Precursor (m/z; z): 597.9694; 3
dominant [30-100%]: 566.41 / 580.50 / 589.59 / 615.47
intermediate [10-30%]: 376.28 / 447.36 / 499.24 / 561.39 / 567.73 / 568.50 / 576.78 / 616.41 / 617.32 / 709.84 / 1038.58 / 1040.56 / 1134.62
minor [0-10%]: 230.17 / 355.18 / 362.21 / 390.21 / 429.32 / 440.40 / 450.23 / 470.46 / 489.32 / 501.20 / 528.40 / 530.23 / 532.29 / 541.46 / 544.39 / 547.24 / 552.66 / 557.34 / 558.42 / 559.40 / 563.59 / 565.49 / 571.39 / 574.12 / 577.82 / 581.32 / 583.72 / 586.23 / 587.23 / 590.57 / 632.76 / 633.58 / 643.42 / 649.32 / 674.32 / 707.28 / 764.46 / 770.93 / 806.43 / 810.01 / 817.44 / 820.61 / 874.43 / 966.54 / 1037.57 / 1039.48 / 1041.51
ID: (+229.16)-AQVSPPASDM(+15.99)LQM(+15.99)R
Estimated probability: 90%
Modifications: a TMT 6/10/11-plex tag on the N-terminus, oxidation on M10 and oxidation on M13
Chemical formula: C71[13C]4H127N20[15N]O25S2
Monoisotopic mass: 1790.8858 Da
Mass error: +0.3 ppm
Intensity explained: 29%
Backbone bonds with an ion: 4 of 13
Protein: Peptidase inhibitor 16 (Pi16, Q9ET66)
Location: 47-60
Neutral mass: 1790.886 Da
Assignments:
y3	450.23
y10++	589.59
y11++	632.76
b2	429.32
b3	528.40
y10-H2O++	580.50
b10++ or b4	615.47

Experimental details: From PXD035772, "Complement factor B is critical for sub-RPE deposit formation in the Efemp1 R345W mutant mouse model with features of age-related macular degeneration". The sample was taken from Mus musculus. Whole eyes minus lens; reduction, alkylation, ethanol-chloroform precipitation, trypsin digestion, TMT11 labelling, pooled, high-pH reversed-phase fractionation into 12 fractions, SPS-MS3 on Orbitrap Fusion Lumos. The protease here was trypsin. Mass spectrometer Orbitrap Fusion Lumos, fragmentation CID. Fragment m/z values are accurate only to about 0.5.